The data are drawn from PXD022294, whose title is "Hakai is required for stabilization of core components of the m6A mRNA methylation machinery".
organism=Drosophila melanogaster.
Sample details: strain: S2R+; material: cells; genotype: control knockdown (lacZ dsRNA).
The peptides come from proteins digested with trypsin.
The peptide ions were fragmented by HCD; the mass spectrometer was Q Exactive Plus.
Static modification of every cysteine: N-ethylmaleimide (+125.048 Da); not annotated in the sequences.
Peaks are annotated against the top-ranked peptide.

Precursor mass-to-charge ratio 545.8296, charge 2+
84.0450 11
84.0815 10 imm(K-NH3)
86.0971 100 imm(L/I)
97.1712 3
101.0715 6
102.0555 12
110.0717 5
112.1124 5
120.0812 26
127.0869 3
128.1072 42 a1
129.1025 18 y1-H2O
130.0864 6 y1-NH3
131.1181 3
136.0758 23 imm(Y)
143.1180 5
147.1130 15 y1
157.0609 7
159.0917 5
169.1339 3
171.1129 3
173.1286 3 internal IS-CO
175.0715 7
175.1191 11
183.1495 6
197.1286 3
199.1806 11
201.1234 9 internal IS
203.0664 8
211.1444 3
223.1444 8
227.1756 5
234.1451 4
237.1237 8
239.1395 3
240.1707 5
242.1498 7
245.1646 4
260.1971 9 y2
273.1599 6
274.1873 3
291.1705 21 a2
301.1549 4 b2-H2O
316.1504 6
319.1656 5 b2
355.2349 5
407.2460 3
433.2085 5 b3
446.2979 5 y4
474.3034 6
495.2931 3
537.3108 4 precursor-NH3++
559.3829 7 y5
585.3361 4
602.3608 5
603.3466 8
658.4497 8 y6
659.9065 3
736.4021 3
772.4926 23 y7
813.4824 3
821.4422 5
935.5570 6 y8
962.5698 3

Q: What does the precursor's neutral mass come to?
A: That works out to 1089.645 Da: (m/z − 1.00728) × 2.

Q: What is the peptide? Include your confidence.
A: {"[Acetyl]-LYNVISVLK": 0.85, "anything else": 0.15}

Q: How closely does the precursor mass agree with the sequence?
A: theoretical_mz=545.8290; error=+1.1 ppm.

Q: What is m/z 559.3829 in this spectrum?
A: m/z 559.3829 is labelled y5, which refers to the last 5 residues (ISVLK), charge 1+.

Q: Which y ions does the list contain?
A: y1, y2, y4, y5, y6, y7 and y8.